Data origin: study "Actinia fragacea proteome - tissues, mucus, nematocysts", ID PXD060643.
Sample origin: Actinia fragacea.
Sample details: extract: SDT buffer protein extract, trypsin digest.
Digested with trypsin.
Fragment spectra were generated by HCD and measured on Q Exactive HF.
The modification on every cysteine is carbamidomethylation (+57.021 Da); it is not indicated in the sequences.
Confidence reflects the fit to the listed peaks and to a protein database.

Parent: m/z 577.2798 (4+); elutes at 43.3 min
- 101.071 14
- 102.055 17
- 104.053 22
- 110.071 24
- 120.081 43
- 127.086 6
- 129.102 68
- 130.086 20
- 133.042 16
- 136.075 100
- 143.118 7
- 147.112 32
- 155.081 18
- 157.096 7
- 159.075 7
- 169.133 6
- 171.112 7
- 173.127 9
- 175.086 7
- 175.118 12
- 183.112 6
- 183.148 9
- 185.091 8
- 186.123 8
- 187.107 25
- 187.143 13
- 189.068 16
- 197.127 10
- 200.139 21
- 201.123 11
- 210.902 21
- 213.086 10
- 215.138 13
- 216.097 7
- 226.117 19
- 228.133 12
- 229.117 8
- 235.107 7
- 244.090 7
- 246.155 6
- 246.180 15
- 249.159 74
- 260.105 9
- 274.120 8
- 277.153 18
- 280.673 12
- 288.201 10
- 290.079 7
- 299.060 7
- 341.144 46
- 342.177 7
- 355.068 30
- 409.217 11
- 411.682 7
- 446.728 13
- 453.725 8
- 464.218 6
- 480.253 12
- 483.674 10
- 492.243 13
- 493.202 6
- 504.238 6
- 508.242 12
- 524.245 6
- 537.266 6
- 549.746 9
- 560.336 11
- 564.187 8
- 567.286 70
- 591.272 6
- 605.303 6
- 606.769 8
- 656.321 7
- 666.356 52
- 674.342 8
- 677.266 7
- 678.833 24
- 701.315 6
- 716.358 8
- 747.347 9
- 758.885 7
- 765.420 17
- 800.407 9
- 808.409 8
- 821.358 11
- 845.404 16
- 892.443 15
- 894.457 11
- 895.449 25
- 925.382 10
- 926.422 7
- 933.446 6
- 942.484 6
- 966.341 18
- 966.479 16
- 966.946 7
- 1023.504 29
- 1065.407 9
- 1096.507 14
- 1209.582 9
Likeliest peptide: YIPGADPVM[Oxidation]HLYDEEGKEVK
Est. probability: 0.98
Other possibilities: -
Modified residues: oxidation on M9 | Theoretical neutral mass: 2305.0936 Da | Precursor mass error: -1.5 ppm | Intensity explained: 38% | Bonds covered: 10 of 19 | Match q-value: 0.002
Ion assignments: 147.11: y(1), 246.18: y(2), 560.34: y(5), 280.67: y(5)++, 933.45: y(8), 1096.51: y(9), 1209.58: y(10), 605.30: y(10)++, 747.35: y(12)++, 845.40: y(14)++, 966.95: y(17)++, 508.24: y(18)++++, 277.15: b(2), 129.10: y(1)-H2O, 130.09: y(1)-NH3, 800.41: y(7)-H2O, 249.16: a(2), 226.12: internal PGA, 244.09: internal GAD, 341.14: internal PGAD, 537.27: internal PGADPV, 102.06: E immonium, 104.05: M immonium, 110.07: H immonium, 136.08: Y immonium
Looks chimeric with: CKDCLCEVVSAYAR, charge 3, m/z 577.59; its peaks: 175.12: y(1), 246.16: y(2), 409.22: y(3), 480.25: y(4), 564.19: b(4), 567.29: y(5), 666.36: y(6), 677.27: b(5), 765.42: y(7), 894.46: y(8), 966.34: b(7), 1065.41: b(8)